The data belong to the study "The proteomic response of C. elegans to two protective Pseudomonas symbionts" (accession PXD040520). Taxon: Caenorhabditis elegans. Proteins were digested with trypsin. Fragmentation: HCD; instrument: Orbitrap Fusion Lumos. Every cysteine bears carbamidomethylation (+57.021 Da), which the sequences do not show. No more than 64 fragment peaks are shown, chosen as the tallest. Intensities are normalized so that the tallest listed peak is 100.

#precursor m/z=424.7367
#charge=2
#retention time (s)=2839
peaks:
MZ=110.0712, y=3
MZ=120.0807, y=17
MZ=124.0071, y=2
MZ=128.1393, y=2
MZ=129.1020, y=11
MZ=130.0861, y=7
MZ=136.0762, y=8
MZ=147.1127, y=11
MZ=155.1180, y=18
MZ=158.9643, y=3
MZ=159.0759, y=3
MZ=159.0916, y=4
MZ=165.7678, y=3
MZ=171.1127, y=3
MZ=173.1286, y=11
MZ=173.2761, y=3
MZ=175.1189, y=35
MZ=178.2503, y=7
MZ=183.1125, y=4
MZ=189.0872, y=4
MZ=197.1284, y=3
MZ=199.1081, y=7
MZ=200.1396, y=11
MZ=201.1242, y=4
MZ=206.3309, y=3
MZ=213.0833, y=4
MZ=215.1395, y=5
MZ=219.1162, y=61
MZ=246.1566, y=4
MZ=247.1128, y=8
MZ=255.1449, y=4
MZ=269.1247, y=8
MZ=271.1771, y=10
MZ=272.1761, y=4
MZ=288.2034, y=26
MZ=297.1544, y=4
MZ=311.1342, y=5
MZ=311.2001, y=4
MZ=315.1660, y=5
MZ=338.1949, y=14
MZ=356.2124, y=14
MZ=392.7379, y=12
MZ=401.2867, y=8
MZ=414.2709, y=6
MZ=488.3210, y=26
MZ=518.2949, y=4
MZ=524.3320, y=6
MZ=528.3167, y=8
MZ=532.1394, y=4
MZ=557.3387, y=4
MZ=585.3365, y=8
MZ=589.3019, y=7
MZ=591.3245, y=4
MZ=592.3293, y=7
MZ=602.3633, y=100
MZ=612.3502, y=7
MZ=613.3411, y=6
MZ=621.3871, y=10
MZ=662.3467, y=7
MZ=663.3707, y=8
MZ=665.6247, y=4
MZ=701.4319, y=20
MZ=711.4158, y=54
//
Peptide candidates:
1. M(+15.99)VNSILR: 0.99
Modifications: oxidation on M1; Formula: C35H65N11O11S; Calculated mass: 847.4586 Da; Explained intensity: 50%; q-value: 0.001; Protein match: Eukaryotic translation initiation factor 2 subunit 1 (eif-2alpha, Q9BKU3); Measured neutral mass: 847.459 Da; Order not fixed by the main ion series: none
Identified fragments:
mz,ion
175.1189,y1 +R
288.2034,y2 +L
401.2867,y3 +I
488.3210,y4 +S
602.3633,y5 +N
701.4319,y6 +V
247.1128,b2 +M(+15.99)V
271.1771,y2-NH3
585.3365,y5-NH3
183.1125,b2-CH4SO
297.1544,b3-CH4SO
219.1162,a2
392.7379,precursor-CH4SO^2
173.1286,internal-SI-CO
201.1242,internal-SI
315.1660,internal-NSI